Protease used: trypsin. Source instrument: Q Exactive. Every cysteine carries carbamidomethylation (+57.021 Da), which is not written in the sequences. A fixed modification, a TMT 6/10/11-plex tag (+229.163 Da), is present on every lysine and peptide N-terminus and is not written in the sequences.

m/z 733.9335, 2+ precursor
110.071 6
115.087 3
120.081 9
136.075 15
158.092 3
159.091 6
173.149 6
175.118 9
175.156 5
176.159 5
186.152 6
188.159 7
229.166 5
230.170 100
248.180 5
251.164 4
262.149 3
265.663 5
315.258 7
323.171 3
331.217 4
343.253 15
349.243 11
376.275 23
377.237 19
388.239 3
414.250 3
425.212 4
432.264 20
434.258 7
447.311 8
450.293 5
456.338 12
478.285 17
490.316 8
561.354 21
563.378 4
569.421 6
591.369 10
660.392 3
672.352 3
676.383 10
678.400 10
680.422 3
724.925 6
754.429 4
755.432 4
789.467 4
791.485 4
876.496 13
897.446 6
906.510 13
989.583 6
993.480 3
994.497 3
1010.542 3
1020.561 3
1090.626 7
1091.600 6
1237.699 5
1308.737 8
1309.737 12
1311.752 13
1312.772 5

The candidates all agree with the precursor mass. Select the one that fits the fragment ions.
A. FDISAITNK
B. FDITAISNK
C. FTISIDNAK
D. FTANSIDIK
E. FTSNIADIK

Final answer: C, FTISIDNAK. Tally of matched b and y ions: 7 for A, 5 for B, 16 for C, 6 for D and 6 for E.

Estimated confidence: 0.99
Labelled peaks: [(376.275, "y1"), (447.311, "y2"), (561.354, "y3"), (676.383, "y4"), (789.467, "y5"), (876.496, "y6"), (989.583, "y7"), (1090.626, "y8"), (377.237, "b1"), (478.285, "b2"), (591.369, "b3"), (678.400, "b4"), (791.485, "b5"), (906.510, "b6"), (1020.561, "b7"), (1091.600, "b8"), (660.392, "b4-H2O"), (349.243, "a1"), (450.293, "a2"), (563.378, "a3"), (724.925, "parent-H2O²⁺"), (120.081, "immonium F"), (230.170, "tag ion")]